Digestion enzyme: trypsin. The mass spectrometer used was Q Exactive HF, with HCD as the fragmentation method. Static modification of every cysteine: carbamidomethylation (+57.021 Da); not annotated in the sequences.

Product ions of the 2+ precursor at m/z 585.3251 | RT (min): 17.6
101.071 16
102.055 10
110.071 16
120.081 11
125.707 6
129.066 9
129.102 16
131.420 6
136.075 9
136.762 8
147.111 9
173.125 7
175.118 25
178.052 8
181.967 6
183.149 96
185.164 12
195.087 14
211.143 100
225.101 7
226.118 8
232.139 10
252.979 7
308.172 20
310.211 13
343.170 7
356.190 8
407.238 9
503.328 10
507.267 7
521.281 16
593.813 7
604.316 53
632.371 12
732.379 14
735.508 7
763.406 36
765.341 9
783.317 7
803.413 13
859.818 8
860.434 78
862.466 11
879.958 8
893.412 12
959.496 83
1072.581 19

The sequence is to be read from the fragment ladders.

Precursor: m/z 585.3251; charge: 2+; neutral mass: 1168.636 Da.

y ladder, starting at 19.018 for water plus a proton, read from the C-terminus:
y1 175.118: +156.100 = R
y2 232.139: +57.021 = G
y4 507.267: +275.128 = a gap that fits F + Q, or K + M(+15.99) (order open)
y5 604.316: +97.049 = P
y6 732.379: +128.063 = Q
y7 803.413: +71.034 = A
y8 860.434: +57.021 = G
y9 959.496: +99.062 = V
y10 1072.581: +113.085 = L/I
Subtracting the last y ion from MH+: 97.06 = P

The b series goes from the N-terminus, and its starting value is a proton (1.007):
b2 211.143: +210.136 = a gap that fits L/I + P (order open)
b3 310.211: +99.068 = V

The steps fix PLVGAQP<275.128>GR, where a mass stands for residues that they leave open. Any L could be I.

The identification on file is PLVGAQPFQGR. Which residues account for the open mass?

FQ weighs 275.127, for the gap of 275.128.
Its calculated mass is 1168.635 Da, and the precursor gives 1168.636.

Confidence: 99%
Peak labels: 101.07 = Imm-Q; 120.08 = Imm-F; 129.07 = int(GA); 175.12 = y1; 183.15 = a2; 211.14 = b2; 226.12 = int(QP); 232.14 = y2; 310.21 = b3; 343.17 = y3-NH3; 356.19 = int(VGAQ); 507.27 = y4; 604.32 = y5; 732.38 = y6; 803.41 = y7; 860.43 = y8; 959.50 = y9; 1072.58 = y10